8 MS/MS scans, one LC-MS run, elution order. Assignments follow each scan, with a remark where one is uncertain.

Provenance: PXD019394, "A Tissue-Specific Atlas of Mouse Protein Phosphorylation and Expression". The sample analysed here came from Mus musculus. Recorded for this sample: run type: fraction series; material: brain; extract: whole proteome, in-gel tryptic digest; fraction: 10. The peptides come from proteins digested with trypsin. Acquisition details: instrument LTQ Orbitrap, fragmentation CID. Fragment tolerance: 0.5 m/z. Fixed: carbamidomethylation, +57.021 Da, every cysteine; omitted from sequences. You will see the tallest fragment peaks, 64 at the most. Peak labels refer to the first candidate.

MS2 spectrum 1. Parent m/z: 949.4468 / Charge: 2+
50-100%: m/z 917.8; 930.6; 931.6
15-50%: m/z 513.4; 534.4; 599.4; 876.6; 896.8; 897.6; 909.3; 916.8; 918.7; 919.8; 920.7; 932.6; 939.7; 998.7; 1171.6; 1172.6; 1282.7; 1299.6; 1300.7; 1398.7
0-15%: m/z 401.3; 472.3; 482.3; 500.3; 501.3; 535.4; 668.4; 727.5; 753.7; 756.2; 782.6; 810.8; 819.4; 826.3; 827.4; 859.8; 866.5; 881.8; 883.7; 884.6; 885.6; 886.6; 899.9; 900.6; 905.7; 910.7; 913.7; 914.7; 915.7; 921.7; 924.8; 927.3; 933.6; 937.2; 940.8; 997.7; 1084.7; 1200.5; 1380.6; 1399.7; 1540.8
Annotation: 668.4 is y5; 782.6 is y6 +N; 883.7 is y7 +T; 1084.7 is y9 +SN; 1171.6 is y10 +S; 1299.6 is y11 +Q; 1398.7 is y12 +V; 899.9 is y16++; 401.3 is b4; 500.3 is b5 +V; 599.4 is b6 +V; 727.5 is b7 +Q; 866.5 is y7-NH3; 1380.6 is y12-H2O; 482.3 is b5-H2O; 472.3 is a5; 997.7 is y8 or b10-H2O; 1172.6 is y10 isotope; 1300.7 is y11 isotope; 1399.7 is y12 isotope
Possible sequences:
- VN(deam)GEVVQSSNTNQM(ox)VFK: 95%
Mods: deamidation on N2 and oxidation on M14 | Explained intensity: 27% | Precursor neutral mass: 1896.879 Da

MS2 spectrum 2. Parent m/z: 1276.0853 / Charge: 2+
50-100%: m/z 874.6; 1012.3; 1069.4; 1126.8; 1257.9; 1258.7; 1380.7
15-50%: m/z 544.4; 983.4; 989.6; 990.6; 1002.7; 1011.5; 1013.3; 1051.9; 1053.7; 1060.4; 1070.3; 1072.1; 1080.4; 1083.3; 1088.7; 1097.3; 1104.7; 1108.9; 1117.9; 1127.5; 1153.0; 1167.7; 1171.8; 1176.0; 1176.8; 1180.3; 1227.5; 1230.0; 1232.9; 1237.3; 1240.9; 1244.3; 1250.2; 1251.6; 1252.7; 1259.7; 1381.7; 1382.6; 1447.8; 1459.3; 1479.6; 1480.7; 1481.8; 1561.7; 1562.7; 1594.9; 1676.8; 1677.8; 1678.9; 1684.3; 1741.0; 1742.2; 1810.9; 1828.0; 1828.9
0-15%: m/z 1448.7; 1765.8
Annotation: 544.4 is y5; 874.6 is y8 +SQD; 989.6 is y9 +D; 1104.7 is y10 +D; 1251.6 is y11 +F; 1380.7 is y12 +E; 1594.9 is y14 +N(deam)V; 1012.3 is y18++; 1126.8 is y20++ +NN(deam); 1232.9 is y22++ +IV; 1171.8 is b11; 1447.8 is b13 +EF; 1562.7 is b14 +D; 1097.3 is b20++; 1810.9 is y16-H2O; 990.6 is y9 isotope; 1252.7 is y11 isotope; 1381.7 is y12 isotope; 1448.7 is b13 isotope
Possible sequences:
- SIVNN(deam)GHSFN(deam)VEFDDSQDNAVLK: 80%
- SIVN(deam)N(deam)GHSFNVEFDDSQDNAVLK: 10%
- SIVN(deam)NGHSFN(deam)VEFDDSQDNAVLK: 5%
The peaks do not settle the modification site.
Precursor neutral mass: 2550.156 Da

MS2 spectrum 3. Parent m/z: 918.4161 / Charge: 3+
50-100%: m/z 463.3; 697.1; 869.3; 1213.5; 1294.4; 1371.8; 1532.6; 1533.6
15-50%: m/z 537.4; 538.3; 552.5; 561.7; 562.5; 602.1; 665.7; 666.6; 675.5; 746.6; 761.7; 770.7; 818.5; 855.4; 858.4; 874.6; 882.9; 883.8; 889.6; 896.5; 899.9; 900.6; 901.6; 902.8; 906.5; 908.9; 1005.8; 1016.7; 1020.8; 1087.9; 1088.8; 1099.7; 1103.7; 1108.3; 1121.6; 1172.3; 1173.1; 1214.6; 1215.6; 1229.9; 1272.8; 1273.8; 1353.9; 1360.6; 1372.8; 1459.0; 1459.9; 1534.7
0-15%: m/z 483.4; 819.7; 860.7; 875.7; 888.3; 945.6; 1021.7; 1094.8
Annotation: 858.4 is y7; 1213.5 is y10 +PEE; 1360.6 is y11 +F; 1532.6 is y13 +GD; 1108.3 is y20++; 538.3 is b5; 666.6 is b6 +K; 1020.8 is b10; 1121.6 is b11 +T; 697.1 is b14++ +VGD; 770.7 is b15++ +F; 883.8 is b17++ +PE; 1005.8 is b19++ +ED; 1172.3 is b22++ +YGL; 1229.9 is b23++ +D; 1294.4 is b24++ +E; 746.6 is b7-NH3; 1103.7 is b11-H2O; 602.1 is b12-H2O++; 761.7 is b15-H2O++; 874.6 is b17-H2O++; 1021.7 is b10 isotope; 1214.6 is y10 isotope; 1533.6 is y13 isotope
Possible sequences:
- YGAFVKPSAVTVGDFPEEDYGLDEM(ox) at M+1: 99%
Mods: oxidation on M25 | Explained intensity: 49% | Precursor neutral mass: 2752.226 Da (M+1 peak)

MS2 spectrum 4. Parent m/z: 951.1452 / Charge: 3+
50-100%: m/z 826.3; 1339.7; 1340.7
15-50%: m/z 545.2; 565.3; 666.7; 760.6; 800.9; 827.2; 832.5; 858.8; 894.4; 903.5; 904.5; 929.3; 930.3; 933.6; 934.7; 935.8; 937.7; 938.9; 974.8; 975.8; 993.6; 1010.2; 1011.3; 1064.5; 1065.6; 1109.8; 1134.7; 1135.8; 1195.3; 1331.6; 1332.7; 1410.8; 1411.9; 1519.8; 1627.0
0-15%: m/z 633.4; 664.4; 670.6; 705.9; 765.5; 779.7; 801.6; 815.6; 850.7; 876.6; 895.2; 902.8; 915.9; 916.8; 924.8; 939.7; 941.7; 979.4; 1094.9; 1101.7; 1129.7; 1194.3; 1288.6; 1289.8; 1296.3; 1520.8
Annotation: 565.3 is y5; 664.4 is y6 +V; 894.4 is y8 +ET; 993.6 is y9 +V; 1064.5 is y10 +A; 1331.6 is y13 +PGI; 666.7 is y13++; 876.6 is y16++ +EQY; 974.8 is y18++ +PV; 1010.2 is y19++ +A; 1109.8 is y21++ +AQ; 633.4 is b6; 832.5 is b8 +AQ; 903.5 is b9 +A; 1519.8 is b14; 760.6 is b14++; 979.4 is b19++; 1194.3 is b23++; 1134.7 is b22-H2O++; 895.2 is y8 isotope; 904.5 is b9 isotope; 1065.6 is y10 isotope; 1520.8 is b14 isotope
Possible sequences:
- VSGELFAQAPVEQYPGIAVETVTDSSR at M+1: 80%
- VSGELFAQAPVEQ(deam)YPGIAVETVTDSSR: 5%
The 1 Da shift has two readings: isotope or deamidation.
Precursor neutral mass: 2850.414 Da (M+1 peak)

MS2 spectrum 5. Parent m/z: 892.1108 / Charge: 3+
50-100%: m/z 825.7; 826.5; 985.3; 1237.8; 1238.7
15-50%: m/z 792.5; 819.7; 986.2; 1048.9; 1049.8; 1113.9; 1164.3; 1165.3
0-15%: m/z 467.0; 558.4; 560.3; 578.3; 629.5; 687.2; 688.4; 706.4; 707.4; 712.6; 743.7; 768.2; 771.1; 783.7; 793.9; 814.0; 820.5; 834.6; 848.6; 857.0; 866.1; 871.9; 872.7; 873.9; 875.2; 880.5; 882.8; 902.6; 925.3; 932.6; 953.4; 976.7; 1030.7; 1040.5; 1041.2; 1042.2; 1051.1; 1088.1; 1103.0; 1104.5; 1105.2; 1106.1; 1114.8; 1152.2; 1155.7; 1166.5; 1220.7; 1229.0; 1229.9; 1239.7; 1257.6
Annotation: 558.4 is y4; 875.2 is y7 +TTN(deam); 932.6 is y8 +G; 1257.6 is y11 +PID; 629.5 is y11++; 985.3 is y17++; 1048.9 is y18++ +Q; 1113.9 is y19++ +E; 1164.3 is y20++ +T; 1237.8 is y21++ +F; 825.7 is y21+++; 578.3 is b5; 706.4 is b6 +Q; 871.9 is b15++; 560.3 is b5-H2O; 688.4 is b6-H2O; 1040.5 is y18-NH3++ or y18-H2O++; 707.4 is b6 isotope
Possible sequences:
- TVFTEQPTWVIDPIDGTTN(deam)FVHR: 95%
Mods: deamidation on N19 | Explained intensity: 50% | Precursor neutral mass: 2673.311 Da

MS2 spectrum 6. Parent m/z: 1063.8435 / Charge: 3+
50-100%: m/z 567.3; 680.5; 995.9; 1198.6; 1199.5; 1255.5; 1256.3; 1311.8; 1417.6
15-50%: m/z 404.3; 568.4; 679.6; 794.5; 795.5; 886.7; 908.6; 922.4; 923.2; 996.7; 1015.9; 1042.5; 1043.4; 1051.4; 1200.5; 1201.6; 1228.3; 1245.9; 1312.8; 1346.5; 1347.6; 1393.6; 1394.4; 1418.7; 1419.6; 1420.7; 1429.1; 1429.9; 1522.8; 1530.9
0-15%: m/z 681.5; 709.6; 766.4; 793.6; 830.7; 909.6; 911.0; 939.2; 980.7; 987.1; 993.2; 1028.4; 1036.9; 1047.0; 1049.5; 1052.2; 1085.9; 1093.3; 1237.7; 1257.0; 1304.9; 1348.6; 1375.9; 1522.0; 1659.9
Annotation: 404.3 is y4; 567.3 is y5 +Y; 680.5 is y6 +I; 793.6 is y7 +I; 908.6 is y8 +D; 1199.5 is y10 +MC; 1346.5 is y11 +M(ox); 1417.6 is y12 +A; 709.6 is y12++; 1659.9 is y14 +EL; 939.2 is y16++ +GC; 1304.9 is y24++; 679.6 is b7; 794.5 is b8 +N(deam); 886.7 is b18++; 922.4 is b19++ +A; 1311.8 is b25++; 1393.6 is b26++ +Y; 1429.1 is b27++ +A; 1237.7 is b13-H2O; 995.9 is y18++ or b20++; 1198.6 is b12 or b23++; 1255.5 is y23++ or b24++; 1522.0 is b29++ or y29-H2O++; 1530.9 is y29++ or y13; 568.4 is y5 isotope; 681.5 is y6 isotope; 909.6 is y8 isotope; 1200.5 is y10 isotope; 1347.6 is y11 isotope; 1418.7 is y12 isotope
Possible sequences:
- KPVIAAVN(deam)GYALGGGCELAM(ox)MCDIIYAGEK at M+1: 90%
Mods: deamidation on N8 and oxidation on M20 | Explained intensity: 61% | Precursor neutral mass: 3188.509 Da (M+1 peak)

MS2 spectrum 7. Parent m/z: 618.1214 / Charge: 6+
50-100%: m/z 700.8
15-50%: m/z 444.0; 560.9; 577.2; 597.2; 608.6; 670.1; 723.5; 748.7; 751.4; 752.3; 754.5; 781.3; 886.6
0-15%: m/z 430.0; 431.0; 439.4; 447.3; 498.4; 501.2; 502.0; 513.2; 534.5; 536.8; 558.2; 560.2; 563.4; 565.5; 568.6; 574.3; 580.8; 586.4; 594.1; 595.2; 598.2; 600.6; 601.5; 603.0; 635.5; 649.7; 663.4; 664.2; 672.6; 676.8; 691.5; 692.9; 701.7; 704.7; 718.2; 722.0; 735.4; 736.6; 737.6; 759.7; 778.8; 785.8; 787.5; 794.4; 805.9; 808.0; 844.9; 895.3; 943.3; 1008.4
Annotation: 577.2 is y9++; 670.1 is y11++ +GE; 735.4 is y17+++; 608.6 is b5; 723.5 is b6 +D; 886.6 is b7 +Y; 444.0 is b7++; 672.6 is b11++; 722.0 is b12++ +V
Possible sequences:
- LHLDEDYPCSLVGNWNTWYGEQDQAVHLWR at M+2: 30%
- LHLDEDYPCSLVGN(deam)WNTWYGEQDQAVHLWR at M+1: 20%
- LHLDEDYPCSLVGNWN(deam)TWYGEQDQAVHLWR at M+1: 10%
- LHLDEDYPCSLVGNWNTWYGEQDQ(deam)AVHLWR at M+1: 10%
- something else: 30%
The 1 Da shift has two readings: isotope or deamidation.
Precursor neutral mass: 3702.685 Da (M+2 peak)

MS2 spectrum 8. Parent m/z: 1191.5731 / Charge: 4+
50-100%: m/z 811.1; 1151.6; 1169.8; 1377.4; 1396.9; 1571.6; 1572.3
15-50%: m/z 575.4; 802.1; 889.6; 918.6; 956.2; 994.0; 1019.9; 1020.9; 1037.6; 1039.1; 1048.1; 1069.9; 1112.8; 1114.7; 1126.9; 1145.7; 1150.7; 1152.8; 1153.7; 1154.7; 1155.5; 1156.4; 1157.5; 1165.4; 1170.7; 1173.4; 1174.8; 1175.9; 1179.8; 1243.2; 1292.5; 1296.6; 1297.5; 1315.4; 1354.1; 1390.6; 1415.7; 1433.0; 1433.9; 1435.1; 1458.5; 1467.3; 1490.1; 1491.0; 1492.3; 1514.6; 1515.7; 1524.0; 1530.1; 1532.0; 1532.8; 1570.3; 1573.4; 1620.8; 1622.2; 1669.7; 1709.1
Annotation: 575.4 is y5; 889.6 is y7 +WQ; 1165.4 is y9 +EF; 1296.6 is y10 +M; 1620.8 is y13 +PQV; 811.1 is y13++; 1145.7 is b19++; 1377.4 is b23++; 918.6 is b23+++; 956.2 is b24+++ +I; 1490.1 is b25++ +L; 994.0 is b25+++; 1571.6 is b26++ +Y; 1156.4 is b29+++ +PQV; 1243.2 is b31+++ +ME; 1354.1 is b33+++ +FW; 1396.9 is b34+++ +Q; 1458.5 is b36+++ +GQ; 1492.3 is b37+++ +T; 1530.1 is b38+++ +N; 1297.5 is y10 isotope
Possible sequences:
- KN(deam)EELGQLYQDQEVPKPEYWGGYILYPQVMEFWQGQTNR at M+1: 40%
- KNEELGQLYQDQ(deam)EVPKPEYWGGYILYPQVMEFWQGQTNR at M+1: 10%
- KNEELGQLYQ(deam)DQEVPKPEYWGGYILYPQVMEFWQGQTNR at M+1: 10%
- KNEELGQLYQDQEVPKPEYWGGYILYPQVMEFWQGQTNR at M+2: 10%
- something else: 30%
The 1 Da shift has two readings: isotope or deamidation.
Precursor neutral mass: 4762.263 Da (M+1 peak)